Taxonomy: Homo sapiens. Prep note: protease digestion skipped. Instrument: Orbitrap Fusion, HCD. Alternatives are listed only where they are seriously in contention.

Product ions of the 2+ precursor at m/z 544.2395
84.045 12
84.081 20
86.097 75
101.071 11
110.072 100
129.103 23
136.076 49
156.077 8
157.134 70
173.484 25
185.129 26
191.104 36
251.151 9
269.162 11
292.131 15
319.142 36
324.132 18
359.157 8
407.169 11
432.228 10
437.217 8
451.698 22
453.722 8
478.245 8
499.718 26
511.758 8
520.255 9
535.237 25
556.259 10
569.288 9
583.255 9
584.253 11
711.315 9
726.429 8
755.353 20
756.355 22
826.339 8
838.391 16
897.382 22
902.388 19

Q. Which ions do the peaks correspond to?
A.
| m/z | ion |
|---|---|
| 191.104 | y2 |
| 292.131 | b2 |
| 583.255 | b4 |
| 711.315 | b5 |
| 826.339 | b6 |
| 897.382 | b7 |
| 359.157 | y4-H2O |
| 535.237 | precursor-H2O^2 |
| 84.045 | Q-NH3 immonium |
| 101.071 | Q immonium |
| 136.076 | Y immonium |

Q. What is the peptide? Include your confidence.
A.
- YQQYQDATA, 99%
Probably mixed in: ALM[+15.9949]GEHIHY/2 at m/z 543.76, with b2 185.129, y2 319.142, y3 432.228, y4 569.288, y6 755.353, y7 902.388